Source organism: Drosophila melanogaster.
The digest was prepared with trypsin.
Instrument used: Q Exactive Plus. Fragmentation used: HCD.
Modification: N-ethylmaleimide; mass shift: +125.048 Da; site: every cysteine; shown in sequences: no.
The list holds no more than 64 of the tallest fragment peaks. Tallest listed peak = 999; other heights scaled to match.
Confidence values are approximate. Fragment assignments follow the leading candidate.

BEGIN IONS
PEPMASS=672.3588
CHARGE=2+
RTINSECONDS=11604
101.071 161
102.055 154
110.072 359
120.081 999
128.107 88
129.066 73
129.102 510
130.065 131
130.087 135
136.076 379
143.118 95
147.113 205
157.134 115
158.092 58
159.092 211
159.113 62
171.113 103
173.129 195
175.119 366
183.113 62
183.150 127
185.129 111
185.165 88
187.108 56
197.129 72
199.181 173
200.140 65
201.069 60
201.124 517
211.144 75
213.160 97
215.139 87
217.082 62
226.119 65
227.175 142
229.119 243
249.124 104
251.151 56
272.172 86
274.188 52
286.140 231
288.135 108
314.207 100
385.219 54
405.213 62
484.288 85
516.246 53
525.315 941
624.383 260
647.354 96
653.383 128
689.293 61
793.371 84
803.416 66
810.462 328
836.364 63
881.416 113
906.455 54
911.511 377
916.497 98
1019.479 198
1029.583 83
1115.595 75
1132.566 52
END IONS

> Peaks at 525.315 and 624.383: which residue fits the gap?
Between the peaks lies a gap of 99.068, matching valine (V), for which the residue mass is 99.068.

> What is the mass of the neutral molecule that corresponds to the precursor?
1342.703 Da. Working: subtract the proton mass 1.00728 from the m/z, then multiply by 2.

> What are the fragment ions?
175.12: y1; 274.19: y2; 525.32: y5; 624.38: y6; 810.46: y7; 911.51: y8; 1115.60: y10; 229.12: b2; 286.14: b3; 158.09: y1-17; 516.25: b5-18; 201.12: a2; 143.12: LG-28 internal; 171.11: LG internal; 197.13: VP internal; 249.12: FT internal; 288.14: TW internal; 120.08: immonium F; 159.09: immonium W

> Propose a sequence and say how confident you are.
DLGFTWVPPGVR (99%)
Looks chimeric with: SLLLLEDELVAK [z=2] - 147.11: y1; 314.21: b3; 803.42: y7; 916.50: y8; 1029.58: y9